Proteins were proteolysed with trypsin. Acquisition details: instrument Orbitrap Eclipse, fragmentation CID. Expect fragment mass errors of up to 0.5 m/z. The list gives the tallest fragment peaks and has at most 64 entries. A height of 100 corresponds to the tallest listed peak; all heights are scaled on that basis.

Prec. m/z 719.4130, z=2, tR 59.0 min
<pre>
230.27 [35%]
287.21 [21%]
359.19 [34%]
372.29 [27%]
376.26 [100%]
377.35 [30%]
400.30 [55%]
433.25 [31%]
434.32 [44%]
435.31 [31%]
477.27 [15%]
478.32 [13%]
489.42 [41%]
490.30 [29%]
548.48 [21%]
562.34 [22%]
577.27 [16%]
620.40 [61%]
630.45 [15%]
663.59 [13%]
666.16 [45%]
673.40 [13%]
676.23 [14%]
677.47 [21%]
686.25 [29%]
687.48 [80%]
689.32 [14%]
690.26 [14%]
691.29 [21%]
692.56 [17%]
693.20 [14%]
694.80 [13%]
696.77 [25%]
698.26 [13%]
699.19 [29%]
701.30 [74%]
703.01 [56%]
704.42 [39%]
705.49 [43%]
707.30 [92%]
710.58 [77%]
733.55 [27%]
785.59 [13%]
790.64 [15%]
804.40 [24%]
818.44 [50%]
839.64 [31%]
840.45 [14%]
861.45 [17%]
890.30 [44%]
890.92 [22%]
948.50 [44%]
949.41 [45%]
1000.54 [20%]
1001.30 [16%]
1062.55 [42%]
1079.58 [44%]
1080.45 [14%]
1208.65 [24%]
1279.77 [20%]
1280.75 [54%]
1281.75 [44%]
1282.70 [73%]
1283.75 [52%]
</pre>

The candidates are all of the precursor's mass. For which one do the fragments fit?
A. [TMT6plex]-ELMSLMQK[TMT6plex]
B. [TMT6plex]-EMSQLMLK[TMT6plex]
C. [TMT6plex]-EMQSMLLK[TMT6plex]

Answer B: [TMT6plex]-EMSQLMLK[TMT6plex].

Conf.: 0.99
Annotation: 376.26 is y1+, 489.42 is y2+, 620.40 is y3+, 733.55 is y4+, 861.45 is y5+, 948.50 is y6+, 1079.58 is y7+, 359.19 is b1+, 577.27 is b3+, 818.44 is b5+, 949.41 is b6+, 1062.55 is b7+, 710.58 is prec-H2O++, 377.35 is y1+ iso1, 1080.45 is y7+ iso1